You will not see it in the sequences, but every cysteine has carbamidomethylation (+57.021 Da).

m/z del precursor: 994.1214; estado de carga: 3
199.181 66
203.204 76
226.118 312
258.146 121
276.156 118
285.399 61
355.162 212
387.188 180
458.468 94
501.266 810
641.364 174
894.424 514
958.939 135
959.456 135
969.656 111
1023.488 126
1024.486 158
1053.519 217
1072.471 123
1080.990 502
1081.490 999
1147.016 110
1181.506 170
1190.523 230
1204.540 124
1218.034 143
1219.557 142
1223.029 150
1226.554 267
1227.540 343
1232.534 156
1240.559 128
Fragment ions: y2+ at 276.156, y4+ at 501.266, b5+ at 641.364, b9+ at 1053.519, b15++ at 894.424, b16++ at 958.939, b17++ at 1023.488, b18++ at 1080.990, b21++ at 1240.559, y2-H2O+ at 258.146, y3-NH3+ at 387.188, b18-NH3++ at 1072.471, b20-NH3++ at 1181.506, a2+ at 199.181, int PQ at 226.118, int PQE at 355.162, b18++ M+1 at 1081.490
Putative IDs:
* LLREEGPEEYRNVSDEEDMSTPQEK (probable)
Monoisotopic mass: 2979.3404 Da
Error: +0.7 ppm
Matched intensity: 68%
Cleavages seen: 8 of 24
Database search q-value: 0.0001
Species: Madurella mycetomatis
Precursor neutral mass: 2979.342 Da
Order taken from the database: L1-E5, G6-E9, Y10-D15, M19-T21, P22-Q23, E24-K25

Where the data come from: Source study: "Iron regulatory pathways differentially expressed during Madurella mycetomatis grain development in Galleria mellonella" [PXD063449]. Sample origin: Madurella mycetomatis. Conditions of this sample: strain: MM55; material: mycelia; treatment: iron limitation; time: 7 days; medium: iron-deplete yeast nitrogen base with glucose and glutamine, pH 6.5; extract: SDS lysate, FASP tryptic digest. Proteolytic enzyme: trypsin. Fragmentation: HCD; instrument: Q Exactive.